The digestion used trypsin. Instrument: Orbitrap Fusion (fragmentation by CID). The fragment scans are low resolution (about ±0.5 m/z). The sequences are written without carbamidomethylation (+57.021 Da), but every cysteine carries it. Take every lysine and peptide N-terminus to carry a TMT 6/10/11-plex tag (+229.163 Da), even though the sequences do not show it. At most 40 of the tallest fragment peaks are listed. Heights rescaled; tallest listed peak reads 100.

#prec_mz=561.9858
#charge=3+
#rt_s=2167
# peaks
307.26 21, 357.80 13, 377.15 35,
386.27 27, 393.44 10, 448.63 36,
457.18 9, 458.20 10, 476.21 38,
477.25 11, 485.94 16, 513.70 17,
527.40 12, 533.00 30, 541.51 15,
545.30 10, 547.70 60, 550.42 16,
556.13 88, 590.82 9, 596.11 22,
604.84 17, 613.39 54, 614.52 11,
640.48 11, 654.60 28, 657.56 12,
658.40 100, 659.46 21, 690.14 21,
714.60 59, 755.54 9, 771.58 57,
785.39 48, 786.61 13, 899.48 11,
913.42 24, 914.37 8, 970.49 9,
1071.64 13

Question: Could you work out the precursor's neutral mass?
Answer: Take the m/z, subtract 1.00728, multiply what remains by 3, and you get 1682.936 Da.

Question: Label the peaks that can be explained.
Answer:
- 377.15: y3+ +AMR
- 476.21: y4+ +V
- 613.39: y5+ +H
- 307.26: y5++
- 357.80: y6++ +T
- 785.39: y7+ +A
- 393.44: y7++
- 913.42: y8+ +Q
- 457.18: y8++
- 513.70: y9++ +I
- 545.30: b3+ +LDS
- 658.40: b4+ +L
- 771.58: b5+ +I
- 899.48: b6+ +Q
- 970.49: b7+ +A
- 485.94: b7++
- 1071.64: b8+ +T
- 654.60: b10++ +HV
- 690.14: b11++ +A
- 755.54: b12++ +M
- 640.48: b4-H2O+
- 458.20: b2+ or y4-H2O+
- 527.40: b8-H2O++ or b3-H2O+
- 604.84: b9++ or y11-H2O++
- 556.13: precursor-H2O+++
- 477.25: y4+ isotope
- 614.52: y5+ isotope
- 659.46: b4+ isotope
- 914.37: y8+ isotope

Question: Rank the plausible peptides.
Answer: LDSLIQATHVAMR
Probability correct: 0.99

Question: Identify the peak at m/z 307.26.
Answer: Ion: y5++. m/z: 307.26. Corresponds to the last 5 residues (HVAMR), charge 2+.